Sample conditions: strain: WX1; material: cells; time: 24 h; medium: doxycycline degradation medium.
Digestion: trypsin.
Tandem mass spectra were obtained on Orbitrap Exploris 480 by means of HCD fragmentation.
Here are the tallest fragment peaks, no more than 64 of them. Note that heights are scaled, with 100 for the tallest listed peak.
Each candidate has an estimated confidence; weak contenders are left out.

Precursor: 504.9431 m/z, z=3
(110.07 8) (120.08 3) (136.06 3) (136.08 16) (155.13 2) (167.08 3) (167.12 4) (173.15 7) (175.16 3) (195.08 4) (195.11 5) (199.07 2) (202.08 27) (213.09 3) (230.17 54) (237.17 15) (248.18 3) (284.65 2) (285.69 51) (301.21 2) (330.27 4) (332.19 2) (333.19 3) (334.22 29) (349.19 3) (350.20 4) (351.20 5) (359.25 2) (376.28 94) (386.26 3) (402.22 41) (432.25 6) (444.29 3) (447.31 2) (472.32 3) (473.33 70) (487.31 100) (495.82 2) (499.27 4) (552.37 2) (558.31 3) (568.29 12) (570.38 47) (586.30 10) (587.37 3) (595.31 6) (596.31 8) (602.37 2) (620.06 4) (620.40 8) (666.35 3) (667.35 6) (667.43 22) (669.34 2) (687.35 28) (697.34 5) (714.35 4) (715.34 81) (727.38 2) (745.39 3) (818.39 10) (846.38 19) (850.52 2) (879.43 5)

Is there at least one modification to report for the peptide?
Yes, the peptide bears a TMT 6/10/11-plex tag on the N-terminus and a TMT 6/10/11-plex tag on K10.

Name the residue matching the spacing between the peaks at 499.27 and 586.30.
The spacing comes out at 87.03. That corresponds to serine (S), residue mass 87.03.

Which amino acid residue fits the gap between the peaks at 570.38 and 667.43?
The observed gap, 97.05, agrees with the residue mass of proline (P), 97.05.

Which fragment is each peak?
376.28 (y1); 473.33 (y2); 237.17 (y2 2+); 570.38 (y3); 285.69 (y3 2+); 667.43 (y4); 334.22 (y4 2+); 402.22 (b2); 499.27 (b3); 586.30 (b4); 715.34 (b5); 846.38 (b6); 359.25 (y1-NH3); 552.37 (y3-H2O); 568.29 (b4-H2O); 697.34 (b5-H2O); 558.31 (a4); 687.35 (a5); 818.39 (a6); 167.12 (internal PP-CO); 195.11 (internal PP); 213.09 (internal DP); 230.17 (tag ion)

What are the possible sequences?
(+229.16)-GDPSEMPPPK(+229.16) (99%)